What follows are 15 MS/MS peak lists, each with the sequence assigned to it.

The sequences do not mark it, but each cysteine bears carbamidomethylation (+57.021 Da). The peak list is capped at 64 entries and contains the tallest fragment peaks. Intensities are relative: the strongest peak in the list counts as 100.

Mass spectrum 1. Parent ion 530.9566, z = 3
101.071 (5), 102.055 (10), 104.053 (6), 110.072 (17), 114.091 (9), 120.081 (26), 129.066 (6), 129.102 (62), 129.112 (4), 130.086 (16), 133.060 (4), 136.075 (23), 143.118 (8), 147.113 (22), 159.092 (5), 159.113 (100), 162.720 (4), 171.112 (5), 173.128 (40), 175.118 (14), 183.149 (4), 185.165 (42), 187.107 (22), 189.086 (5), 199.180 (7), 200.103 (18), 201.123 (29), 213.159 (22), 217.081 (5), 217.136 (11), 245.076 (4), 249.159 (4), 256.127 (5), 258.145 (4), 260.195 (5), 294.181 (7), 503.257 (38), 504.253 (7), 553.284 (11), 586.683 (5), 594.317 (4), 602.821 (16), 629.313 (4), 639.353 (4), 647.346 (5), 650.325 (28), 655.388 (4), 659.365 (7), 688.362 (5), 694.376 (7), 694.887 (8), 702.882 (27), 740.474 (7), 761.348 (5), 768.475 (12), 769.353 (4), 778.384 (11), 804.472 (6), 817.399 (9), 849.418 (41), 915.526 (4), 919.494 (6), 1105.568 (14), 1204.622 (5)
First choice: SVSLVGEDERKMLK 0.99
Annotation:
m/z 159.11: a(2)
m/z 129.10: y(1)-H2O
m/z 702.88: y(12)²⁺
m/z 187.11: b(2)
m/z 147.11: y(1)
m/z 602.82: y(10)²⁺
m/z 130.09: y(1)-NH3
m/z 1105.57: y(9)
m/z 553.28: y(9)²⁺
m/z 102.06: immonium E
m/z 659.37: y(11)²⁺
m/z 694.38: y(12)-NH3²⁺
m/z 804.47: y(6)
m/z 104.05: immonium M
m/z 919.49: y(7)
m/z 260.20: y(2)
m/z 1204.62: y(10)
m/z 256.13: b(3)-H2O
m/z 129.11: immonium R
m/z 594.32: y(10)-NH3²⁺

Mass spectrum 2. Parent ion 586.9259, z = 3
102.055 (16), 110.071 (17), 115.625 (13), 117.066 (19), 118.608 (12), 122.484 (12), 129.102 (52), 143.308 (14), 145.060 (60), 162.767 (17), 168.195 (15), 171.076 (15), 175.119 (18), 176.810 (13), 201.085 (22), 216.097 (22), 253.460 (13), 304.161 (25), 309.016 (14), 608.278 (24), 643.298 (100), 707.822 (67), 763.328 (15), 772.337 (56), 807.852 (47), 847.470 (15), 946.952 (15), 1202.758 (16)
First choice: SGAEEASGHRQDTEER 0.90
Annotation:
m/z 643.30: y(11)²⁺
m/z 707.82: y(12)²⁺
m/z 145.06: b(2)
m/z 772.34: y(13)²⁺
m/z 807.85: y(14)²⁺
m/z 304.16: y(2)
m/z 201.09: internal AE
m/z 216.10: b(3)
m/z 117.07: a(2)
m/z 175.12: y(1)
m/z 110.07: immonium H
m/z 102.06: immonium E
m/z 763.33: y(13)-H2O²⁺

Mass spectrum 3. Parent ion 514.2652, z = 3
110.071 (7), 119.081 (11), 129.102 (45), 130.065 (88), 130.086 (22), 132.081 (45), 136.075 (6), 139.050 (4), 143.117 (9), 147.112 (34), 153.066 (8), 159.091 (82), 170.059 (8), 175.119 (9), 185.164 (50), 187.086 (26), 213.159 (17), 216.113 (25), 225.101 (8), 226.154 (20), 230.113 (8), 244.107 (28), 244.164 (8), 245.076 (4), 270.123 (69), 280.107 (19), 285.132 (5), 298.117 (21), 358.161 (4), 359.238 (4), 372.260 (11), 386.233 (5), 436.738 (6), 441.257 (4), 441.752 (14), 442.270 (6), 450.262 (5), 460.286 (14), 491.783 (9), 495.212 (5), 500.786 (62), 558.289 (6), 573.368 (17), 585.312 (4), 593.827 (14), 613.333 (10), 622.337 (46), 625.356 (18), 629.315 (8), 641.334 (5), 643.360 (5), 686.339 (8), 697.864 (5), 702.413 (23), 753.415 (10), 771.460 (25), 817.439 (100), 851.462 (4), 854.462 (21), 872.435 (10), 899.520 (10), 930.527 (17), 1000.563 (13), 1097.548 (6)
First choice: [Gln->pyro-Glu]-QWGWTQGRWPKK 0.98
Annotation:
m/z 159.09: immonium W
m/z 270.12: a(2)
m/z 500.79: y(8)²⁺
m/z 622.34: y(10)²⁺
m/z 129.10: y(1)-H2O
m/z 147.11: y(1)
m/z 771.46: y(6)
m/z 130.09: y(1)-NH3
m/z 298.12: b(2)
m/z 280.11: b(2)-H2O
m/z 441.75: y(7)-NH3²⁺
m/z 593.83: y(9)²⁺
m/z 1000.56: y(8)
m/z 372.26: y(3)
m/z 899.52: y(7)
m/z 613.33: y(10)-H2O²⁺
m/z 491.78: y(8)-H2O²⁺
m/z 386.23: y(6)²⁺
m/z 450.26: y(7)²⁺
m/z 585.31: y(9)-NH3²⁺

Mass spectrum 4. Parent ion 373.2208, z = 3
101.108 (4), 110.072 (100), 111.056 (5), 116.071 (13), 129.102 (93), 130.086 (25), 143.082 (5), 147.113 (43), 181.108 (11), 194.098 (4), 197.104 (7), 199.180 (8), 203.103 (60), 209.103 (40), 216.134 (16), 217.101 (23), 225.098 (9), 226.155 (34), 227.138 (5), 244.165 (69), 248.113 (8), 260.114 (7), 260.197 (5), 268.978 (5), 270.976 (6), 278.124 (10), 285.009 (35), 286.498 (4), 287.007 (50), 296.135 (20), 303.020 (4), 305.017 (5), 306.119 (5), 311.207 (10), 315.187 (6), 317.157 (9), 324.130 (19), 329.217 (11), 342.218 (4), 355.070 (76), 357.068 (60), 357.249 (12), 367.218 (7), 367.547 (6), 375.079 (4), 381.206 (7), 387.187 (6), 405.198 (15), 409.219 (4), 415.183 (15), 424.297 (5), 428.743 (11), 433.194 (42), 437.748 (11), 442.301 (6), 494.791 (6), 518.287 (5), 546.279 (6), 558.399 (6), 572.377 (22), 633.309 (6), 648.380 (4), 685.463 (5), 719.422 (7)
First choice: HASHISKLPK 0.99
Annotation:
m/z 110.07: immonium H
m/z 129.10: y(1)-H2O
m/z 244.17: y(2)
m/z 147.11: y(1)
m/z 433.19: b(4)
m/z 209.10: b(2)
m/z 226.16: y(2)-H2O
m/z 130.09: y(1)-NH3
m/z 217.10: b(4)²⁺
m/z 572.38: y(5)
m/z 296.14: b(3)
m/z 216.13: internal SK
m/z 405.20: a(4)
m/z 415.18: b(4)-H2O
m/z 357.25: y(3)
m/z 437.75: b(8)²⁺
m/z 428.74: b(8)-H2O²⁺
m/z 181.11: a(2)
m/z 329.22: internal ISK
m/z 311.21: internal ISK-H2O
m/z 278.12: b(3)-H2O
m/z 225.10: internal SH
m/z 317.16: b(6)²⁺
m/z 381.21: b(7)²⁺
m/z 197.10: internal SH-CO
m/z 367.22: precursor-H2O³⁺
m/z 546.28: b(5)
m/z 442.30: internal ISKL
m/z 633.31: b(6)
m/z 367.55: precursor-NH3³⁺
m/z 685.46: y(6)
m/z 227.14: y(2)-NH3
m/z 101.11: immonium K
m/z 409.22: internal ASHI

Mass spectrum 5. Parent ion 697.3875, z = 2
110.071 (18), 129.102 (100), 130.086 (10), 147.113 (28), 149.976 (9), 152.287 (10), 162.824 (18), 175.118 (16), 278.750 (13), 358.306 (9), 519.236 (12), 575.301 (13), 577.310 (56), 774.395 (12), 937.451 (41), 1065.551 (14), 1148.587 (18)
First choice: KTVKYEAAGEAVK 0.90
Annotation:
m/z 129.10: y(1)-H2O
m/z 937.45: y(9)
m/z 147.11: y(1)
m/z 1148.59: b(11)
m/z 1065.55: y(10)
m/z 774.40: y(8)
m/z 130.09: y(1)-NH3

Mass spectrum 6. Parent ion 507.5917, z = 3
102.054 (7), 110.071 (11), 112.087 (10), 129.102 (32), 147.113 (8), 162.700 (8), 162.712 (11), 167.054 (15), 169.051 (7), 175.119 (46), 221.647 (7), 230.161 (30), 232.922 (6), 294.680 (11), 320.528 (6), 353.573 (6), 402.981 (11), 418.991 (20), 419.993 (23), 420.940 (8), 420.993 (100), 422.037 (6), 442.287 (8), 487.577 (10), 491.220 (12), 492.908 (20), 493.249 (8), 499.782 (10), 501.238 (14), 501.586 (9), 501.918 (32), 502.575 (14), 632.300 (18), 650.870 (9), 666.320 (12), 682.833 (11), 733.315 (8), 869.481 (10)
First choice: TRNEMTAEEKRR 0.90
Annotation:
m/z 175.12: y(1)
m/z 501.92: precursor-NH3³⁺
m/z 230.16: y(3)²⁺
m/z 632.30: y(10)²⁺
m/z 501.24: b(4)
m/z 294.68: y(4)²⁺
m/z 112.09: immonium R-NH3
m/z 501.59: precursor-H2O³⁺
m/z 733.32: b(6)
m/z 442.29: y(3)-NH3
m/z 221.65: y(3)-NH3²⁺
m/z 102.05: immonium E

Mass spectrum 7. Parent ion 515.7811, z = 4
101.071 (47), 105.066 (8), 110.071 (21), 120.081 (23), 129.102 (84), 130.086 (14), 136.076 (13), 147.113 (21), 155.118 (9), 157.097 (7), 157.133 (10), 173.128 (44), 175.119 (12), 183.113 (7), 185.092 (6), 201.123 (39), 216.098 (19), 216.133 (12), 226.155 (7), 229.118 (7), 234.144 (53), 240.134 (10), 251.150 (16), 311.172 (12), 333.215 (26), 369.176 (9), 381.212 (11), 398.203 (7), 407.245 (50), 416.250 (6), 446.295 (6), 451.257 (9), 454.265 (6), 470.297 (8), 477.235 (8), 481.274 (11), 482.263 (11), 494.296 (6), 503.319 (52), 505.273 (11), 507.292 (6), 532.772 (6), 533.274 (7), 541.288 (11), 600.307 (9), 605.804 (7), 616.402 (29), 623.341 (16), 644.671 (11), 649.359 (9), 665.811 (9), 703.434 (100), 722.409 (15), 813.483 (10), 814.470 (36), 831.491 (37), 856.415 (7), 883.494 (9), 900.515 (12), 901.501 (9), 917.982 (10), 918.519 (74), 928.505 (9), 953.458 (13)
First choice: KPSASERLPDEKVELFSK 0.99
Annotation:
m/z 129.10: y(1)-H2O
m/z 234.14: y(2)
m/z 120.08: immonium F
m/z 147.11: y(1)
m/z 623.34: y(5)
m/z 722.41: y(6)
m/z 130.09: y(1)-NH3
m/z 216.13: y(2)-H2O
m/z 644.67: y(17)³⁺
m/z 481.27: y(8)-H2O²⁺
m/z 541.29: b(10)²⁺
m/z 381.21: y(3)
m/z 917.98: y(16)²⁺
m/z 600.31: b(6)
m/z 105.07: b(2)-NH3²⁺
m/z 470.30: internal KVEL
m/z 477.24: internal ELFS
m/z 605.80: b(11)²⁺
m/z 226.16: b(2)
m/z 533.27: b(10)-NH3²⁺ iso1
m/z 157.10: b(3)²⁺
m/z 532.77: b(10)-NH3²⁺
m/z 494.30: y(4)

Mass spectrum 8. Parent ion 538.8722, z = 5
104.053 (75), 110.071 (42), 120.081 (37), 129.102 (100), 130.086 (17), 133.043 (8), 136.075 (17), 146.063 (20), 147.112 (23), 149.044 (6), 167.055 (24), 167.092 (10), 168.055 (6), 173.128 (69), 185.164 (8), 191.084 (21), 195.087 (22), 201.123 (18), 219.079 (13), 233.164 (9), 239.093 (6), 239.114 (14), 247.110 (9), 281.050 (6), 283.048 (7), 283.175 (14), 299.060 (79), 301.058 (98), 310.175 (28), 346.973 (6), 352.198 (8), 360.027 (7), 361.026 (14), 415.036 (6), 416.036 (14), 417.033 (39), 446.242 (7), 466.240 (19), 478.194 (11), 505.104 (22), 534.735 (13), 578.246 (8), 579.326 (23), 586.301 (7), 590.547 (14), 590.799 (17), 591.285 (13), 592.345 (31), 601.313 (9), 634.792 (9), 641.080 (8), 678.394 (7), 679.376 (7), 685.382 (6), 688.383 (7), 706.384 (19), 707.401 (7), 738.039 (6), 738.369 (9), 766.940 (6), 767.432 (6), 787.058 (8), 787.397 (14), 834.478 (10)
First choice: MSIFGHSM[Oxidation]GGHGALICALKNPGKYK 0.85
Annotation:
m/z 129.10: y(1)-H2O
m/z 104.05: immonium M
m/z 110.07: immonium H
m/z 120.08: immonium F
m/z 592.35: y(5)
m/z 310.18: y(2)
m/z 147.11: y(1)
m/z 191.08: a(2)
m/z 706.38: y(6)
m/z 130.09: y(1)-NH3
m/z 136.08: immonium Y
m/z 283.18: internal PGK
m/z 787.40: y(22)³⁺ iso1
m/z 219.08: b(2)
m/z 834.48: y(7)
m/z 738.37: y(21)³⁺ iso1
m/z 787.06: y(22)³⁺
m/z 133.04: immonium C(cam)
m/z 766.94: y(14)²⁺
m/z 738.04: y(21)³⁺

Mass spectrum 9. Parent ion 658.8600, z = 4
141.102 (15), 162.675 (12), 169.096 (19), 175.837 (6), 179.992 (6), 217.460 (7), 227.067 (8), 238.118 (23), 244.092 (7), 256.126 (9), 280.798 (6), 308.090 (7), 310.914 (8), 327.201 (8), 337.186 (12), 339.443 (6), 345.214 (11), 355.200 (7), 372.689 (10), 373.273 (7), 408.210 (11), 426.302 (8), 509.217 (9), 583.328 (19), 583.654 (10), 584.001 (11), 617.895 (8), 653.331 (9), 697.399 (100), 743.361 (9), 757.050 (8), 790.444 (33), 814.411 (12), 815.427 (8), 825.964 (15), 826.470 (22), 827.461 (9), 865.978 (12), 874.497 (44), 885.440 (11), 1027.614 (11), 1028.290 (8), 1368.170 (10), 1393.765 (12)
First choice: DQTKAQAAAPASVPAQAPKRTQAPTK 0.90
Annotation:
m/z 697.40: y(13)²⁺
m/z 874.50: y(17)²⁺
m/z 790.44: y(15)²⁺
m/z 238.12: internal PAS-H2O
m/z 826.47: y(16)²⁺ iso1
m/z 169.10: internal AP
m/z 583.33: y(17)³⁺
m/z 825.96: y(16)²⁺
m/z 141.10: internal AP-CO
m/z 1393.77: y(13)
m/z 814.41: b(8)
m/z 865.98: y(17)-NH3²⁺
m/z 345.21: y(3)
m/z 885.44: b(9)
m/z 256.13: internal PAS
m/z 743.36: b(7)
m/z 227.07: b(2)-NH3
m/z 327.20: y(3)-H2O
m/z 244.09: b(2)

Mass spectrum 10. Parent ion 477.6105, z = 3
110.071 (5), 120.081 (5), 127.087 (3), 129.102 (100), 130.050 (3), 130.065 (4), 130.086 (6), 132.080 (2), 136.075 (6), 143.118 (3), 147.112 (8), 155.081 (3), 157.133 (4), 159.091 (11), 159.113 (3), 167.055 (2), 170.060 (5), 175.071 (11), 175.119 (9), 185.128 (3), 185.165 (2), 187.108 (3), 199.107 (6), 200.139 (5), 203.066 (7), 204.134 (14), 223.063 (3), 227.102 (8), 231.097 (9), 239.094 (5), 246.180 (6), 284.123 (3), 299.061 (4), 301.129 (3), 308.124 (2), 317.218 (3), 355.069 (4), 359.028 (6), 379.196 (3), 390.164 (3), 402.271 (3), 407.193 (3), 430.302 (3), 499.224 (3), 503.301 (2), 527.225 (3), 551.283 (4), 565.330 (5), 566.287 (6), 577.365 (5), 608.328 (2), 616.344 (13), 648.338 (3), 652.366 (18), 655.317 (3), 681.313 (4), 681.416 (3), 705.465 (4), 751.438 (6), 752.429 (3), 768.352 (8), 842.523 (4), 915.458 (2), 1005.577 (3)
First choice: AKPEYHKFLIGK 0.99
Annotation:
m/z 129.10: y(1)-H2O
m/z 204.13: y(2)
m/z 616.34: y(10)²⁺
m/z 147.11: y(1)
m/z 130.09: y(1)-NH3
m/z 136.08: immonium Y
m/z 110.07: immonium H
m/z 200.14: b(2)
m/z 120.08: immonium F
m/z 577.37: y(5)
m/z 705.47: y(6)
m/z 842.52: y(7)
m/z 317.22: y(3)
m/z 390.16: internal PEY
m/z 187.11: y(2)-NH3
m/z 1005.58: y(8)
m/z 159.11: y(3)²⁺
m/z 430.30: y(4)
m/z 527.23: internal PEYH
m/z 655.32: internal PEYHK
m/z 503.30: y(8)²⁺

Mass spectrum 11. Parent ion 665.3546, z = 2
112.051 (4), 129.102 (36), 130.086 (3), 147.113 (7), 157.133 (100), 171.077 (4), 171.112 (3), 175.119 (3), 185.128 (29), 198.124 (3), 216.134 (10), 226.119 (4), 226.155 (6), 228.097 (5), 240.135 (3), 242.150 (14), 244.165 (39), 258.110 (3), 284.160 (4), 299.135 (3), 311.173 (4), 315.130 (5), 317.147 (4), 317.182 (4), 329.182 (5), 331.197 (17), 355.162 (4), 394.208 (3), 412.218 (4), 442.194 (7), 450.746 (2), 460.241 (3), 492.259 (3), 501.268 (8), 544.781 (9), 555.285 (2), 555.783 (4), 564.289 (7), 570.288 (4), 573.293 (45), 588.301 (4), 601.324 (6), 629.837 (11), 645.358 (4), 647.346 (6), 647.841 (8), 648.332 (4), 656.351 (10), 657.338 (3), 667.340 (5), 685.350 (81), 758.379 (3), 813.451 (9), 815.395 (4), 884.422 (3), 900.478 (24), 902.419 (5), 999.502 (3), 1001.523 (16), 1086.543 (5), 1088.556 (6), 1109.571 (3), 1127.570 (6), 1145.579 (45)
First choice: AIGSTSKPQESPK 0.99
Annotation:
m/z 157.13: a(2)
m/z 685.35: y(6)
m/z 573.29: y(11)²⁺
m/z 1145.58: y(11)
m/z 244.17: y(2)
m/z 129.10: y(1)-H2O
m/z 185.13: b(2)
m/z 900.48: y(8)
m/z 331.20: y(3)
m/z 1001.52: y(9)
m/z 242.15: b(3)
m/z 629.84: y(12)²⁺
m/z 656.35: precursor-H2O²⁺
m/z 216.13: internal SK
m/z 813.45: y(7)
m/z 544.78: y(10)²⁺
m/z 501.27: y(9)²⁺
m/z 147.11: y(1)
m/z 442.19: internal PQES
m/z 564.29: y(11)-H2O²⁺
m/z 226.16: y(2)-H2O
m/z 1088.56: y(10)
m/z 1127.57: y(11)-H2O
m/z 1086.54: b(11)
m/z 667.34: y(6)-H2O
m/z 329.18: b(4)
m/z 412.22: b(5)-H2O
m/z 645.36: b(7)
m/z 570.29: y(5)-H2O
m/z 226.12: internal PQ
m/z 317.18: internal TSK
m/z 311.17: b(4)-H2O
m/z 355.16: internal PQE
m/z 588.30: y(5)
m/z 492.26: y(9)-H2O²⁺
m/z 999.50: b(10)
m/z 198.12: internal PQ-CO
m/z 460.24: y(4)
m/z 171.11: internal IG
m/z 258.11: internal QE
m/z 130.09: y(1)-NH3
m/z 450.75: y(8)²⁺

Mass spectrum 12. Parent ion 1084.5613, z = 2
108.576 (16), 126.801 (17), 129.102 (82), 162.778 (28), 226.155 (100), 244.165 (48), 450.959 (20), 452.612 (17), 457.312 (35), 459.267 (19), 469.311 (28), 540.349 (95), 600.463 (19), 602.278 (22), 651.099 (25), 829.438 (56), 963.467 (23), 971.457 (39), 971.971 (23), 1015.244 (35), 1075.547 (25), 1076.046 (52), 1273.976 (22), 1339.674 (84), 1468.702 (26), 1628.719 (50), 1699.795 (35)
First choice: KVTKNEEPSEEEIDAPKPK 0.90
Annotation:
m/z 226.16: y(2)-H2O
m/z 540.35: y(5)
m/z 1339.67: y(12)
m/z 129.10: y(1)-H2O
m/z 829.44: b(7)
m/z 1076.05: precursor-NH3²⁺
m/z 244.17: y(2)
m/z 1699.80: b(15)
m/z 457.31: b(4)
m/z 469.31: y(4)
m/z 1468.70: y(13)
m/z 1075.55: precursor-H2O²⁺

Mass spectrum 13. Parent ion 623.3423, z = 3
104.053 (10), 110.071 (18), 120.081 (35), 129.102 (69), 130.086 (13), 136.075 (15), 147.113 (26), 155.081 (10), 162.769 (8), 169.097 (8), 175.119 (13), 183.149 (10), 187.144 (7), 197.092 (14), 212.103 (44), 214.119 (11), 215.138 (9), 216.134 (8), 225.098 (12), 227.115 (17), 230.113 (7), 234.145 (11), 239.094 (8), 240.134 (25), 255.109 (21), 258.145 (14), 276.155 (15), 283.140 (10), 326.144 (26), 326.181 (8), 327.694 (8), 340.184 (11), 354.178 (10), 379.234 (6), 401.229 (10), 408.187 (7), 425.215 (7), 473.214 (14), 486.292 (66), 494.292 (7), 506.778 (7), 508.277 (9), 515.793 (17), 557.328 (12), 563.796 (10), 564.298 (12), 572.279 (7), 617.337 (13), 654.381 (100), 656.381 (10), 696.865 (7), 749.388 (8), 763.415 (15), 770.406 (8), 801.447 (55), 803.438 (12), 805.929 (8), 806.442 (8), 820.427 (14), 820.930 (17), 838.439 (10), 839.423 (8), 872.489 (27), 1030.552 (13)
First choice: EKIKSDHPGISITDLSK 0.90
Annotation:
m/z 129.10: y(1)-H2O
m/z 147.11: y(1)
m/z 240.13: b(2)-H2O
m/z 110.07: immonium H
m/z 515.79: y(10)²⁺
m/z 763.42: y(7)
m/z 820.43: b(7)-H2O
m/z 258.15: b(2)
m/z 130.09: y(1)-NH3
m/z 617.34: precursor-H2O³⁺
m/z 234.15: y(2)
m/z 838.44: b(7)
m/z 216.13: y(2)-H2O
m/z 805.93: y(15)²⁺
m/z 749.39: y(14)²⁺

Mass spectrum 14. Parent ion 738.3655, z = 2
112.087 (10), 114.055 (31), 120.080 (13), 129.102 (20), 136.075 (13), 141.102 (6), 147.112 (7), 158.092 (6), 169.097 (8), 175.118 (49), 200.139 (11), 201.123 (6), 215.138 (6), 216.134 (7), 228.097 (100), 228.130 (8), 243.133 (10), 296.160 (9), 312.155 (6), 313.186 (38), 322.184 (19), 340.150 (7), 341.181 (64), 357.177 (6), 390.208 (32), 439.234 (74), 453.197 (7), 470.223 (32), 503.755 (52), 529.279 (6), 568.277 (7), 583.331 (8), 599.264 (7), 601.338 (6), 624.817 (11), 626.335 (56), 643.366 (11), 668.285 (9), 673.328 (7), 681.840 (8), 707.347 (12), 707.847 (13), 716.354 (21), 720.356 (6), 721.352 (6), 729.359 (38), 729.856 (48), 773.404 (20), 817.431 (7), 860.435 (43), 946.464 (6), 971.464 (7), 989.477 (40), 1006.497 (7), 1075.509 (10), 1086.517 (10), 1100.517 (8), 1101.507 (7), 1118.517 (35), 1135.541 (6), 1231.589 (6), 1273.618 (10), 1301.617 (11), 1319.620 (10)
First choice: [Acetyl]-ANLEESFPRGGTR 0.99
Annotation:
m/z 228.10: b(2)
m/z 439.23: y(8)²⁺
m/z 341.18: b(3)
m/z 626.34: y(6)-NH3
m/z 503.76: y(9)²⁺
m/z 175.12: y(1)
m/z 729.86: precursor-NH3²⁺
m/z 860.44: y(8)-NH3
m/z 989.48: y(9)-NH3
m/z 313.19: a(3)
m/z 729.36: precursor-H2O²⁺
m/z 1118.52: y(10)-NH3
m/z 390.21: y(4)
m/z 470.22: b(4)
m/z 114.06: b(1)
m/z 773.40: y(7)-NH3
m/z 322.18: y(6)²⁺
m/z 120.08: immonium F
m/z 624.82: y(11)²⁺
m/z 1301.62: b(12)
m/z 643.37: y(6)
m/z 112.09: immonium R-NH3
m/z 1086.52: b(9)
m/z 243.13: internal LE
m/z 1273.62: a(12)
m/z 668.29: b(6)-H2O
m/z 681.84: y(12)²⁺
m/z 568.28: y(10)²⁺
m/z 599.26: b(5)
m/z 673.33: y(12)-NH3²⁺
m/z 453.20: b(4)-NH3
m/z 1006.50: y(9)
m/z 215.14: internal LE-CO
m/z 357.18: internal NLE
m/z 1135.54: y(10)
m/z 529.28: y(5)-NH3
m/z 158.09: y(1)-NH3

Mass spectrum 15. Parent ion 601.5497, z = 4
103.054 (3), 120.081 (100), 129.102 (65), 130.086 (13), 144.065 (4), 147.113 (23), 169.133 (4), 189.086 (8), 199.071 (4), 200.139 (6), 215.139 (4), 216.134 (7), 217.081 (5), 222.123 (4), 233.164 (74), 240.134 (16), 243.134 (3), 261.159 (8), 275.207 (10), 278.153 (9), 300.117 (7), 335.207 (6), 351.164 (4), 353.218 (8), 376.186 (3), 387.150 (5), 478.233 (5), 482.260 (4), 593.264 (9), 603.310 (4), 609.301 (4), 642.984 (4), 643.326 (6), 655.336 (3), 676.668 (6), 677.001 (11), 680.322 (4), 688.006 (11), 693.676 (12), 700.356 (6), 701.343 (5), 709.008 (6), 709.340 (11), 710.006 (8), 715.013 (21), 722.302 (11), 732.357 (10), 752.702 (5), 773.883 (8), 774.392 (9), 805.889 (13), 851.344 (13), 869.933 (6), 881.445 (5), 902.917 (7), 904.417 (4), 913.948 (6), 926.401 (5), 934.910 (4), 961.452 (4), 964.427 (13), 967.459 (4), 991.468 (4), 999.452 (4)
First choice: FIDTTSKFGHGRFQTM[Oxidation]EEKK 0.99
Annotation:
m/z 120.08: immonium F
m/z 233.16: a(2)
m/z 129.10: y(1)-H2O
m/z 147.11: y(1)
m/z 715.01: y(18)³⁺
m/z 130.09: y(1)-NH3
m/z 805.89: y(13)²⁺
m/z 677.00: y(17)³⁺ iso1
m/z 732.36: y(12)²⁺
m/z 275.21: y(2)
m/z 261.16: b(2)
m/z 189.09: internal TS
m/z 216.13: internal SK
m/z 700.36: y(12)-CH4SO²⁺
m/z 676.67: y(17)³⁺
m/z 869.93: y(14)²⁺
m/z 217.08: internal DT
m/z 752.70: y(19)³⁺
m/z 199.07: internal DT-H2O
m/z 609.30: y(15)³⁺
m/z 680.32: y(5)
m/z 642.98: y(16)³⁺
m/z 991.47: b(17)-H2O²⁺
m/z 376.19: b(3)

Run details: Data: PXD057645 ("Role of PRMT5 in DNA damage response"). The sample under study is from Homo sapiens. The sample: treatment: untreated. Enzyme: trypsin. Setup: Orbitrap Exploris 240, HCD.